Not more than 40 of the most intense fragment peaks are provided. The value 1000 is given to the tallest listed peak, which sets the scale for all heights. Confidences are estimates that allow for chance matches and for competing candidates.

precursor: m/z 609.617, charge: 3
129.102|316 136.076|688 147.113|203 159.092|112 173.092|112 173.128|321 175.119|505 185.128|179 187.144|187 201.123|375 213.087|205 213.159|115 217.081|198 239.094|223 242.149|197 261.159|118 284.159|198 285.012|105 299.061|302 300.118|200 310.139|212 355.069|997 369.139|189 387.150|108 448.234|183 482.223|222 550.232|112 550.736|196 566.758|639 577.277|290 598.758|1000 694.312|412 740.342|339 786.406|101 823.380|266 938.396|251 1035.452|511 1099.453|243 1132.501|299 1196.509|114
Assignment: ISETSLPPDM(ox)YEC(cam)LR
Confidence in the match: firm, 99%
Mods: oxidation on M10 and carbamidomethylation on C13; Theoretical neutral mass: 1825.8226 Da; Share of listed intensity explained: 50%; Bond coverage: 7 of 14; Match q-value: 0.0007; Protein's organism: Homo sapiens
Interpreted peaks: 598.758 y9^2+ | 136.076 imm(Y) | 566.758 y9-64^2+ | 1035.452 y8-64 | 175.119 y1 | 201.123 b2 | 740.342 y5 | 173.128 a2 | 577.277 y4 | 823.380 y6-64 | 1099.453 y8 | 310.139 int(PPD) | 448.234 y3 | 1196.509 y9 | 550.232 y8^2+

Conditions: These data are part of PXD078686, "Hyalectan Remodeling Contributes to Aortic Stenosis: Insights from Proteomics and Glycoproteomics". The specimen is from Homo sapiens. Protein cleavage by trypsin. Mass spectrometer Q Exactive HF, fragmentation HCD.